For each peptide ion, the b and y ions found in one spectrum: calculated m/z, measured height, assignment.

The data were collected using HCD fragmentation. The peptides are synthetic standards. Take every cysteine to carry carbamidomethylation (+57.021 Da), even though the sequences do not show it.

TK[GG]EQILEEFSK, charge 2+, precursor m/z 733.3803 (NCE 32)
147.113[130] = y1
234.145[360] = y2
344.193[330] = b2
381.213[370] = y3
473.235[290] = b3
510.256[370] = y4
601.294[80] = b4
639.298[420] = y5
682.856[160] = y10++
714.378[140] = b5
752.383[630] = y6
827.462[70] = b6
865.467[350] = y7
956.505[40] = b7
993.525[360] = y8
1085.547[60] = b8
1122.568[1000] = y9
1232.616[20] = b9
1364.706[20] = y10

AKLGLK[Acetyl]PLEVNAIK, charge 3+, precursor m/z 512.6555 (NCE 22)
147.113[20] = y1
200.139[80] = b2
260.197[10] = y2
313.223[140] = b3
327.221[510] = b6++
370.245[20] = b4
375.747[120] = b7++
432.289[120] = b8++
442.266[890] = y8++
445.277[50] = y4
483.329[90] = b5
496.811[110] = b9++
527.319[140] = y9++
544.345[210] = y5
583.861[10] = y10++
612.372[20] = y11++
638.885[10] = b12++
653.434[450] = b6
668.914[160] = y12++
673.388[400] = y6
732.961[20] = y13++
750.487[20] = b7
786.472[110] = y7
863.571[30] = b8
883.525[1000] = y8
992.614[20] = b9

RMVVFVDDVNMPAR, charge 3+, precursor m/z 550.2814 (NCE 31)
172.108[10] = y3++
175.119[140] = y1
246.156[20] = y2
317.181[20] = b5++
343.209[540] = y3
366.715[20] = b6++
387.217[60] = b3
474.249[270] = y4
486.286[450] = b4
588.292[1000] = y5
633.354[800] = b5
687.361[160] = y6
802.388[160] = y7
847.449[140] = b7
917.415[330] = y8
962.476[700] = b8
1016.483[20] = y9
1061.545[50] = b9
1175.588[60] = b10

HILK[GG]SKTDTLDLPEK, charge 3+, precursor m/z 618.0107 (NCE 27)
147.113[290] = y1
251.150[490] = b2
276.155[90] = y2
364.234[80] = b3
373.208[620] = y3
411.253[100] = b6++
461.777[130] = b7++
486.292[570] = y4
519.291[180] = b8++
569.814[90] = b9++
601.319[170] = y5
626.356[100] = b10++
683.870[700] = b11++
693.404[60] = b5
714.403[90] = y6
740.412[390] = b12++
744.899[150] = y12++
801.441[1000] = y13++
815.451[190] = y7
853.460[70] = b14++
857.983[390] = y14++
930.478[110] = y8
1031.526[240] = y9
1246.652[70] = y11